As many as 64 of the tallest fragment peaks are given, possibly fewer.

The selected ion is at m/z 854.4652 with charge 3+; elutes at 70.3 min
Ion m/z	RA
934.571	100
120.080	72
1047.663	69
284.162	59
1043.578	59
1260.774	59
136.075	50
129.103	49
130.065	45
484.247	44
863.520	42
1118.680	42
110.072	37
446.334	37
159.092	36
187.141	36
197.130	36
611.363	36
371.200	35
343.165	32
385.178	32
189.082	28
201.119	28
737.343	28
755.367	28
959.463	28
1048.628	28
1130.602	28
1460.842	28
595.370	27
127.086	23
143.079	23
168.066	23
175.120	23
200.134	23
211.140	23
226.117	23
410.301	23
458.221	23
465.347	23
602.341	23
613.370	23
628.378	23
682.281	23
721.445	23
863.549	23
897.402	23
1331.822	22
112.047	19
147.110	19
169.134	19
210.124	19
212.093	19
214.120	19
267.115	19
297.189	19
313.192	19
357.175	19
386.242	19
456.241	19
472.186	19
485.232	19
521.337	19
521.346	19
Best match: ITSSSPGTEVAAEAAAALAAASIVFKK - 99%
Modifications: none
Formula: C113H189N29O38
Theoretical neutral mass: 2560.3748 Da
Precursor error: -0.4 ppm
Protein's organism: Cannabis sativa
Precursor neutral mass: 2560.374 Da
Peak identities: 934.571 y9 | 120.080 Imm-F | 1047.663 y10 | 284.162 b3-H2O | 1043.578 y22++ | 1260.774 y13 | 129.103 y1-H2O | 1118.680 y11 | 187.141 a2 | 197.130 b2-H2O | 959.463 b10 | 1130.602 y24++ | 1460.842 y15 | 595.370 y12++ | 458.221 b5-H2O | 863.549 y8 | 1331.822 y14 | 147.110 y1 | 214.120 AAA internal | 521.346 y4

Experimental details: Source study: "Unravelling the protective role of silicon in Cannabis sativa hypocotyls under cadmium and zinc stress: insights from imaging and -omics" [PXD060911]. Sample: Cannabis sativa. Enzyme: trypsin. For these measurements the instrument was TripleTOF 6600 and fragmentation was done by CID.